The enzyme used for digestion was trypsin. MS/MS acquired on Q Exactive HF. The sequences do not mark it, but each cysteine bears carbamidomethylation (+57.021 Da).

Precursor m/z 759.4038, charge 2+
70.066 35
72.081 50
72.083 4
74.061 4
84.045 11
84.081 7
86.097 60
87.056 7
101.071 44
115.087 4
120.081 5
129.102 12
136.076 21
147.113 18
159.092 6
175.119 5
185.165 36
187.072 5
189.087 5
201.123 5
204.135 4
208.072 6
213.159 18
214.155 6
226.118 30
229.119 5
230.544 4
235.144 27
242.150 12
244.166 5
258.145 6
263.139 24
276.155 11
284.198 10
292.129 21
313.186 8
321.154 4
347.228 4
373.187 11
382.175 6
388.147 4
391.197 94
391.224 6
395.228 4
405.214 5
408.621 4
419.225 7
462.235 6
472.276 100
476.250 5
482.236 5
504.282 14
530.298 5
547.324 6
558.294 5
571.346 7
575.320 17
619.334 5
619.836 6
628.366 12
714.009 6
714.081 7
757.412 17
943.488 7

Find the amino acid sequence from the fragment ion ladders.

The 2+ precursor ion, m/z 759.4038, has neutral mass 1516.793 Da.

y ions in order from the C-terminus, measured from water plus a proton (19.018):
y1 147.113: +128.095 = K
y2 276.155: +129.042 = E
y4 472.276: +196.121 = a gap consistent with P + V
y5 571.346: +99.070 = V
y6 628.366: +57.020 = G
y7 757.412: +129.046 = E
y8 943.488: +186.076 = W
Gap from the last y ion to MH+: 574.31 = a gap (residues unknown)

Reading from the N-terminal end, the b series starts at a proton (1.007):
b2 263.139: +262.132 = a gap consistent with V + Y
b3 391.197: +128.058 = Q
b4 504.282: +113.085 = L/I
b5 575.320: +71.038 = A

Putting the steps together: [gap 262.132]QLAWEGV[gap 196.121]EK. This is not a full sequence. Any L could be I.

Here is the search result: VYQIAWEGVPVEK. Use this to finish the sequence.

262.132 = VY (calculated 262.132)
196.121 = PV (calculated 196.121)
Peptide mass: 1516.793 Da (calculated).

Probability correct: 0.99
Assigned peaks:
- 472.276: y4
- 391.197: b3
- 86.097: imm(L/I)
- 72.081: imm(V)
- 101.071: imm(Q)
- 70.066: imm(P)
- 235.144: a2
- 263.139: b2
- 292.129: int. YQ
- 136.076: imm(Y)
- 147.113: y1
- 575.320: b5
- 757.412: y7
- 504.282: b4
- 628.366: y6
- 242.150: int. QI
- 129.102: y1-H2O
- 373.187: b3-H2O
- 84.045: imm(E-H2O)
- 276.155: y2
- 313.186: int. QIA
- 84.081: imm(K-NH3)
- 571.346: y5
- 943.488: y8
- 619.836: y11-H2O^2 13C
- 214.155: int. QI-CO
- 258.145: y2-H2O
- 159.092: imm(W)
- 547.324: a5
- 405.214: int. YQI
- 229.119: int. VE
- 476.250: int. YQIA
- 619.334: y11-H2O^2
- 201.123: int. VE-CO
- 187.072: int. EG
- 558.294: b5-NH3